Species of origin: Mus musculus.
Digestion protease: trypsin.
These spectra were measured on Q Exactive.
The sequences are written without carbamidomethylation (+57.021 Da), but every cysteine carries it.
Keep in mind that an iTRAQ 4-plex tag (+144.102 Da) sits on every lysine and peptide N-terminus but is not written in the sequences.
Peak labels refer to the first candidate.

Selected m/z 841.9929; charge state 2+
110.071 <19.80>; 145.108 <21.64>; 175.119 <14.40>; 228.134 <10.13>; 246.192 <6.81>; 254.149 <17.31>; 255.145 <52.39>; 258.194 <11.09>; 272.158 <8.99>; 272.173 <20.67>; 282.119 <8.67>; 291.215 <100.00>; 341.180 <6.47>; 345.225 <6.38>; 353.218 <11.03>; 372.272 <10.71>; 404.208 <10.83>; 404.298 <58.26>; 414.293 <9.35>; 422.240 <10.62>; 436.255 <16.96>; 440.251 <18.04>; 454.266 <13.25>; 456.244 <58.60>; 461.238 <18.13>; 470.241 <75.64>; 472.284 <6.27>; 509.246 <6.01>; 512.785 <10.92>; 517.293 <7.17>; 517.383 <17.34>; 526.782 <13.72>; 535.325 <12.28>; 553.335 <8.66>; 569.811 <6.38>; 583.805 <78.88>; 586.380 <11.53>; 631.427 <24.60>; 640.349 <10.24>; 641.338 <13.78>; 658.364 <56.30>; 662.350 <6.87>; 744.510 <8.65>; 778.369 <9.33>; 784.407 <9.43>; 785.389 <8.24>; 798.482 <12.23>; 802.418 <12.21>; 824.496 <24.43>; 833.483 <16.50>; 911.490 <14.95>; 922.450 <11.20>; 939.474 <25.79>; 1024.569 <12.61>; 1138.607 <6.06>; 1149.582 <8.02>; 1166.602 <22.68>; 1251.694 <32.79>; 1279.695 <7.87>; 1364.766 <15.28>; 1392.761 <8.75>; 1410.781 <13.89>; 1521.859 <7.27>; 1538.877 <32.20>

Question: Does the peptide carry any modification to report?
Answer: Nope.

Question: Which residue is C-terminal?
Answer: Residue: lysine (K).

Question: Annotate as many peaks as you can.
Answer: 291.22 y1 +K, 404.30 y2 +I, 517.38 y3 +I, 631.43 y4 +N, 744.51 y5 +I, 258.19 b1 +I, 414.29 b2 +R, 658.36 b4 +ED, 802.42 b6 +GS, 939.47 b7 +H, 470.24 b7(2+), 526.78 b8(2+) +I, 1166.60 b9 +N, 583.81 b9(2+), 1279.70 b10 +I, 640.35 b10(2+), 1392.76 b11 +I, 1251.69 y10-H2O, 641.34 b4-NH3, 784.41 b6-H2O, 785.39 b6-NH3, 922.45 b7-NH3, 461.24 b7-H2O(2+), 1149.58 b9-NH3, 1138.61 a9, 833.48 parent-NH3(2+), 228.13 internal IN, 282.12 internal GSH, 110.07 H immonium, 145.11 whole tag

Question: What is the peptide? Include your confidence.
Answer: IREDGSHINIIK - 99%

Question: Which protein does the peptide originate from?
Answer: Serine protease inhibitor Kazal-type 2 (Spink2, Q8BMY7), residues 71 to 82.

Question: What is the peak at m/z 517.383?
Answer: m/z 517.383 = y3; the last 3 residues (IIK), charge 1+.

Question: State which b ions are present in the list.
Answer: b1, b2, b4, b6, b7, b8, b9, b10 and b11.